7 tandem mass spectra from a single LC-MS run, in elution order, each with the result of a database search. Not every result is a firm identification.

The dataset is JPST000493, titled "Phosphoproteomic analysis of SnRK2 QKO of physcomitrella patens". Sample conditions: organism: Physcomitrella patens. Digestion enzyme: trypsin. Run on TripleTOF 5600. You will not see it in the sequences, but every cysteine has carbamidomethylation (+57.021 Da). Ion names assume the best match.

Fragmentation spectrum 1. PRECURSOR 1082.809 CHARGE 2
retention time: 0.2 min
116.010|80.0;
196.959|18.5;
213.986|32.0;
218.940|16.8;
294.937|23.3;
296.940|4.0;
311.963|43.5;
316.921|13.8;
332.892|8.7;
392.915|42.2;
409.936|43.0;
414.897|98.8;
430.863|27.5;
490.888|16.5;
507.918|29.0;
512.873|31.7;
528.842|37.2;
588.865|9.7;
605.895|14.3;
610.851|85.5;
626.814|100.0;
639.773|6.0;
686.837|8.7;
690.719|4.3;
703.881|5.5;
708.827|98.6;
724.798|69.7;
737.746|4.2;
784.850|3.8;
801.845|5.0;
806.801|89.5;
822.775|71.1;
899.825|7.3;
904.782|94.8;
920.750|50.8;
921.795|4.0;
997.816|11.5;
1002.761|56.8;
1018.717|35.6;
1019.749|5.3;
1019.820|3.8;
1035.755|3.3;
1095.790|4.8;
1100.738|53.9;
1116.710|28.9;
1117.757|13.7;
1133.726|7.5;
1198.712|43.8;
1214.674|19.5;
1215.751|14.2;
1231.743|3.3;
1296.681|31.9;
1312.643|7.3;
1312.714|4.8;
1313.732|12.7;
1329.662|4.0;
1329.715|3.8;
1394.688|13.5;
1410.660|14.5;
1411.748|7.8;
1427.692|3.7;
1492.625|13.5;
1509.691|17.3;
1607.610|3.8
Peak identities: no assignments
Peptide candidates: none found

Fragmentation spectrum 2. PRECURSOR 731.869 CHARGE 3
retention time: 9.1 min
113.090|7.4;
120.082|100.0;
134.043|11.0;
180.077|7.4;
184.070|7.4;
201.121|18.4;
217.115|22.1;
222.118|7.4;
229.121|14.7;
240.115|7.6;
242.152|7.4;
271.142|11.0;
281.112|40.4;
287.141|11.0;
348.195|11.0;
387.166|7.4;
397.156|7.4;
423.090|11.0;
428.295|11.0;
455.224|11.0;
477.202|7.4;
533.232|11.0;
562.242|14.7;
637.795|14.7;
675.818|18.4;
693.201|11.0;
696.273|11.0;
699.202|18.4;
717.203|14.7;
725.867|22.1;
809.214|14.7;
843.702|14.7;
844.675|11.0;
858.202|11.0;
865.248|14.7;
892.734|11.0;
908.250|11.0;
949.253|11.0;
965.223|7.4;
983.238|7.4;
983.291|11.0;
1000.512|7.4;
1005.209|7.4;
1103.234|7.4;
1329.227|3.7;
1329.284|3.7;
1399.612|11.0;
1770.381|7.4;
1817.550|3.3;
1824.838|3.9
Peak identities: no assignments
Peptide candidates: none found

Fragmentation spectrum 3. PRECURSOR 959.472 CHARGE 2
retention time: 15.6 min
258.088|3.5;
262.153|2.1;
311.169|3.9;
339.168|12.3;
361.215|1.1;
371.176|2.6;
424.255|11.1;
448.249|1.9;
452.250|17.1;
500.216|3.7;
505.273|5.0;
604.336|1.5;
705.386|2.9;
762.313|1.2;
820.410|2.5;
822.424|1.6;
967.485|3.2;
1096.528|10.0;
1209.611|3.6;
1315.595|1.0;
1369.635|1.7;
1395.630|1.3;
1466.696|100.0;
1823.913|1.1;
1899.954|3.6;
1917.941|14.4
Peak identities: no assignments
Peptide candidates: unknown

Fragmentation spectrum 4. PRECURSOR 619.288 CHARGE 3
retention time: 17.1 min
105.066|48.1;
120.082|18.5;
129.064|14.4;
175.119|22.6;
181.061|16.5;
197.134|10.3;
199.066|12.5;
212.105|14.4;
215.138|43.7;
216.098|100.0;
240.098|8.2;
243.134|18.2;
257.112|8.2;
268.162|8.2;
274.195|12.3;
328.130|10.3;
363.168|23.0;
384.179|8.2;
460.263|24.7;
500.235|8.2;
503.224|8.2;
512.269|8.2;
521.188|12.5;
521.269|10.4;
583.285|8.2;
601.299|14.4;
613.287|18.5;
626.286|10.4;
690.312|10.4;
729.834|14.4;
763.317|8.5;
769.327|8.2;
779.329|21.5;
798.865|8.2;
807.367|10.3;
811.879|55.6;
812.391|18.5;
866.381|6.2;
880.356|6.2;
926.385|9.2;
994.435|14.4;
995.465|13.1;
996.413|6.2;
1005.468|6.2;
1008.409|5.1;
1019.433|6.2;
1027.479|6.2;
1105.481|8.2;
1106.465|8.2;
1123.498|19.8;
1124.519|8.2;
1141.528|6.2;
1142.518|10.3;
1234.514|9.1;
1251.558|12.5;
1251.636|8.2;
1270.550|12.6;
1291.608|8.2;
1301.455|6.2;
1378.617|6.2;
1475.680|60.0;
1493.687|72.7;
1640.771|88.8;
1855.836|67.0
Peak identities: no assignments
Peptide candidates: no reliable match

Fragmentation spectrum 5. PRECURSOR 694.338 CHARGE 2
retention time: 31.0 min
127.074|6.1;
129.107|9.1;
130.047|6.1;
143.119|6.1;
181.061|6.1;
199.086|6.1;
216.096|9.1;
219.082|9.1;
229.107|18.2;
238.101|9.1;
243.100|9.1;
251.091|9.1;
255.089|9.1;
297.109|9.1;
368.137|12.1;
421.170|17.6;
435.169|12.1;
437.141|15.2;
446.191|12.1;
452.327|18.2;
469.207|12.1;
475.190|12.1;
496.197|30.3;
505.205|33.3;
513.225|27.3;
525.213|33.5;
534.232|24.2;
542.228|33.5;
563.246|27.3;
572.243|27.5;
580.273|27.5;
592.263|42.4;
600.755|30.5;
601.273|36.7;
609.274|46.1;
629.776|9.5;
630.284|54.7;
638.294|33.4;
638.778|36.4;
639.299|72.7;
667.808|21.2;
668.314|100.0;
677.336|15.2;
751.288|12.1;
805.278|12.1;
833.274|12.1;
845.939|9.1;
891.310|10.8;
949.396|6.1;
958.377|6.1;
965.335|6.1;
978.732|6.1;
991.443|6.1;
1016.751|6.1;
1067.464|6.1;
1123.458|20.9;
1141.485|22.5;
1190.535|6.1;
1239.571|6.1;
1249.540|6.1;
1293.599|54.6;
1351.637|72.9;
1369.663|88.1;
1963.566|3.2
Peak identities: no assignments
Peptide candidates: no confident match

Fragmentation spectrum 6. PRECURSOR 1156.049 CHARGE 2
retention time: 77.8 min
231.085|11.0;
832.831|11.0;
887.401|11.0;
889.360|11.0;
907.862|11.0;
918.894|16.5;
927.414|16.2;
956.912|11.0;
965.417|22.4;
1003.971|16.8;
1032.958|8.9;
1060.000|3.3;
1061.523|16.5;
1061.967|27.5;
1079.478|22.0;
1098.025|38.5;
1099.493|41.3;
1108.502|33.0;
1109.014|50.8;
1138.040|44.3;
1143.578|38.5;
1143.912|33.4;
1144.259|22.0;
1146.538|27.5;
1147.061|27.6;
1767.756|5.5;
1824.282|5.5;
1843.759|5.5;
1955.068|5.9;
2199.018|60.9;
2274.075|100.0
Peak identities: no assignments
Peptide candidates: unidentified

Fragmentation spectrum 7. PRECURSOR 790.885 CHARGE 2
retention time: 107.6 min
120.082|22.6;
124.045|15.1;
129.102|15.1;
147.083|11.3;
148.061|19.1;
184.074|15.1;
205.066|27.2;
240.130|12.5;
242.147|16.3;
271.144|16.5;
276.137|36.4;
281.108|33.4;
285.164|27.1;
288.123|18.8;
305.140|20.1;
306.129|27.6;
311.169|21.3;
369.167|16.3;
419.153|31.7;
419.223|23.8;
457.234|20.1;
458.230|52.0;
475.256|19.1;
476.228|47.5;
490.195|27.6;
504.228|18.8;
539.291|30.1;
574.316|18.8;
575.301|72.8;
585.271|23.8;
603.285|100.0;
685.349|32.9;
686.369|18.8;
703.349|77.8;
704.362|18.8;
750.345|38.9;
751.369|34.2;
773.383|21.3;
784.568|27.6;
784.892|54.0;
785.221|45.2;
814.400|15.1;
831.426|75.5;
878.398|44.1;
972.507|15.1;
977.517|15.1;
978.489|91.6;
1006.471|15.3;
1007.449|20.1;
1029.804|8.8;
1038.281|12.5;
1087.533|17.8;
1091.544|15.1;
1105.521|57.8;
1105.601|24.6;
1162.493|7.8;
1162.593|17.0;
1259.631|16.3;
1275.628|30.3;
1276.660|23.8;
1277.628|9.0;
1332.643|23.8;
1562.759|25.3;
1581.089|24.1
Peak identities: no assignments
Peptide candidates: not identified